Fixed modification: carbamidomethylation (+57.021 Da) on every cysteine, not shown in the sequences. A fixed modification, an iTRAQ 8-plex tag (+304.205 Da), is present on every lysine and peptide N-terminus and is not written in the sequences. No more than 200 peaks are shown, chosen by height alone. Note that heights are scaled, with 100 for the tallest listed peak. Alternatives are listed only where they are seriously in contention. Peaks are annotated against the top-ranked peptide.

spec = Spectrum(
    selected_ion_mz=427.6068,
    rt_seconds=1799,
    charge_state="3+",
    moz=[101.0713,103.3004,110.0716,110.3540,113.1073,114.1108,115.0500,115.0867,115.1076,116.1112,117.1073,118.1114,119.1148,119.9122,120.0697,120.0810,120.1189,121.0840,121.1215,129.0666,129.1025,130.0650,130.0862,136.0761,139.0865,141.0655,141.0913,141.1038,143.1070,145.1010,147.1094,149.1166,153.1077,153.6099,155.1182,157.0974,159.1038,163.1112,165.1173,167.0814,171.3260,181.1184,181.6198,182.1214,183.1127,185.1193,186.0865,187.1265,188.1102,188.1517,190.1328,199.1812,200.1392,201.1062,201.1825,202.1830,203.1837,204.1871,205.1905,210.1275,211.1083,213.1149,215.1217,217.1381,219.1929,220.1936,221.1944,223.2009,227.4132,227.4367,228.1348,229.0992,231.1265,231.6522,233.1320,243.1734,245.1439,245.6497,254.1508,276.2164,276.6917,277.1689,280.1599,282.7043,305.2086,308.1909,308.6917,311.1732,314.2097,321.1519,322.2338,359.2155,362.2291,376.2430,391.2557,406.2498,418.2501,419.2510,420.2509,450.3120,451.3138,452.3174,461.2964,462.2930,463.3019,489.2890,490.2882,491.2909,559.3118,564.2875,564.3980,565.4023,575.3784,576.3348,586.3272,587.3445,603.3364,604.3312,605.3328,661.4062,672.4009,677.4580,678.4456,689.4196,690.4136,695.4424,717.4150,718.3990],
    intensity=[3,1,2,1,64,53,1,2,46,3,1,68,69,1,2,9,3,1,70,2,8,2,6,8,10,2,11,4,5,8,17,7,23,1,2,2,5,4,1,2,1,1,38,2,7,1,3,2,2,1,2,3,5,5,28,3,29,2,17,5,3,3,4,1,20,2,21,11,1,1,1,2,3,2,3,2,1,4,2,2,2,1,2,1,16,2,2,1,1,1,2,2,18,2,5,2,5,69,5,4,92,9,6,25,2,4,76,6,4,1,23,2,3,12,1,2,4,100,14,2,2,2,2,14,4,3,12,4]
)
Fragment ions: 604.3312 b4, 451.3138 y1, 490.2882 b3, 121.1215 reporter ion, 119.1148 reporter ion, 419.2510 b2, 118.1114 reporter ion, 113.1073 reporter ion, 114.1108 reporter ion, 115.1076 reporter ion, 462.2930 a3, 564.3980 y2, 362.2291 b1, 305.2086 tag ion, 605.3328 b4 13C, 689.4196 a5, 717.4150 b5, 576.3348 a4, 452.3174 y1 13C, 491.2909 b3 13C, 391.2557 a2, 420.2509 b2 13C, 120.1189 reporter ion, 101.0713 internal GA-CO, 116.1112 reporter ion, 186.0865 internal AN, 565.4023 y2 13C, 129.0666 internal GA, 117.1073 reporter ion, 282.7043 y2++
Match: GGANLIK
Chance of being right: 95%
Formula: C43[13C]14H101N15[15N]2O15
Mass error: -6.8 ppm
Source protein: ubiquitinyl hydrolase 1 (USP9X, A0A452FL98)
Residues: 1454-1460
Precursor neutral mass: 1279.799 Da

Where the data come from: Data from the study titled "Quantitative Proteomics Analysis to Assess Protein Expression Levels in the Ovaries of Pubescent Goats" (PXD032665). Sample source (organism): Capra hircus. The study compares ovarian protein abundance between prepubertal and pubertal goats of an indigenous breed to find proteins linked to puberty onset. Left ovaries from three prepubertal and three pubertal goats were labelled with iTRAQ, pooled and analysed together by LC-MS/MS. Recorded for this sample: strain: Anhui white goat; material: ovary; itraq mix: prepubertal and pubertal ovaries. The enzyme used for digestion was trypsin. MS used: Q Exactive HF.